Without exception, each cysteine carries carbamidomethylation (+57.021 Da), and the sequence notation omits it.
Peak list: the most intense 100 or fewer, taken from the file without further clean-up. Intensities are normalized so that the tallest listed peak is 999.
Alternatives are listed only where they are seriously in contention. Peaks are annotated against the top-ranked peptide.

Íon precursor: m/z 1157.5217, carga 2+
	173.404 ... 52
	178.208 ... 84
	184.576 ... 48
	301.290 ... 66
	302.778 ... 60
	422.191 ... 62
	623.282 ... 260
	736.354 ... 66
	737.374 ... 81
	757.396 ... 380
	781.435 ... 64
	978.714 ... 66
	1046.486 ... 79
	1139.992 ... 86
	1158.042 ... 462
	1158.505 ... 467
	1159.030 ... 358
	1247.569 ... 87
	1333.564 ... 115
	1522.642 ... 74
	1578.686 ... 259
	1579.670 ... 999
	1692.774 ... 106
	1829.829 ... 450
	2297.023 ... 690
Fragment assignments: y_7 = 757.396 | y_10 +SSD = 1046.486 | y_16 = 1578.686 | b_5 = 623.282
Interpretation: ENLEHLGGMSEASSDGTTHSVR [60%]
Measured neutral mass: 2313.029 Da

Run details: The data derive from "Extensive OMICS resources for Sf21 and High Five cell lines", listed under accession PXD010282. The study's record names Spodoptera frugiperda and Trichoplusia ni. Sample conditions: strain: High Five; material: cells; extract: tryptic peptides, high pH reversed-phase prefractionated; method: MaxQuant Andromeda peak list, HCD FTMS. Protease: trypsin. The peak lists were processed by MaxQuant, which moves fragments of known charge to their 1+ m/z.